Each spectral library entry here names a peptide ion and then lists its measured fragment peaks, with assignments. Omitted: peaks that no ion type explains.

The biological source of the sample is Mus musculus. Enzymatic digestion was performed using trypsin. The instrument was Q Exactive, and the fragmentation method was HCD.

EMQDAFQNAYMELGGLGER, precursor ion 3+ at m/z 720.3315
175.1194	36	y1
233.0957	18	a2
243.0809	12	b2-H2O
261.0897	14	b2
286.1397	40	y6-NH3++
357.1779	28	int(ELGG)
361.1847	26	y3
456.2474	20	y4-H2O
486.1628	21	b4-H2O
531.2921	26	y5
575.2145	20	b5
588.3111	100	y6
701.3984	52	y7
830.4355	44	y8
961.4664	50	y9
1124.5520	29	y10
Estimated probability: 0.99